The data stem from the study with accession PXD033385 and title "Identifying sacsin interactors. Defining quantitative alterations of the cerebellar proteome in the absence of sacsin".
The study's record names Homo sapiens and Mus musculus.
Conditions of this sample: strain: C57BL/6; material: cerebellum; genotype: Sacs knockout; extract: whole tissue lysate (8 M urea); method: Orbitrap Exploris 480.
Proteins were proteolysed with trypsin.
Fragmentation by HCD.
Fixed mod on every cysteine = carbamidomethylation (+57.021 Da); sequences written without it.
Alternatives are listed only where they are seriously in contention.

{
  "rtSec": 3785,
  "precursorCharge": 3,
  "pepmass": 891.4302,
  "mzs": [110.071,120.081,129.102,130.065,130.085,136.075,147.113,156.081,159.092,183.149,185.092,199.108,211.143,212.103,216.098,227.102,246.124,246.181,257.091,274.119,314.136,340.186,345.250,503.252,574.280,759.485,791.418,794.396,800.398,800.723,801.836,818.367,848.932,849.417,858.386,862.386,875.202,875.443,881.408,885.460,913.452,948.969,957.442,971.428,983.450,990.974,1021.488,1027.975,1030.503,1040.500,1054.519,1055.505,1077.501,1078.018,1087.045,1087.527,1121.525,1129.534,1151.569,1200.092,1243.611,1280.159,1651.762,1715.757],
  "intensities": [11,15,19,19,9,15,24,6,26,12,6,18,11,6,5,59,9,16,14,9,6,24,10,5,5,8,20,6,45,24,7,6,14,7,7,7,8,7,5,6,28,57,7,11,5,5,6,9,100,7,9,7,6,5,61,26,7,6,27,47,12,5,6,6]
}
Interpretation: WSPEIYAEDSGEYTREPGFIVVK
Confidence in the match: 99%
Alternative assignments: -
Mods: none; Molecular formula: C123H178N28O39; Monoisotopic mass: 2671.2806 Da; Share of listed intensity explained: 68%; From protein: Oxidation resistance protein 1 (Oxr1, Q4KMM3); Protein positions: 602-624; Precursor neutral mass: 2671.269 Da; Cleavage: one end was not made by the enzyme; Residues whose order the peaks leave open: S10-I20
Ions assigned:
y1 +K 147.11
y2 +V 246.18
y3 +V 345.25
y14(2+) 791.42
y15(2+) +D 848.93
y16(2+) +E 913.45
y17(2+) +A 948.97
y18(2+) +Y 1030.50
y19(2+) +I 1087.05
y20(2+) +E 1151.57
y21(2+) +P 1200.09
y21(3+) 800.40
y22(2+) +S 1243.61
b2 +WS 274.12
y1-H2O 129.10
y1-NH3 130.09
a2 246.12
internal SP 185.09
internal PE-CO 199.11
internal PE 227.10
internal SPE 314.14
internal PEI 340.19
internal PEIY 503.25
immonium F 120.08
immonium Y 136.08
immonium W 159.09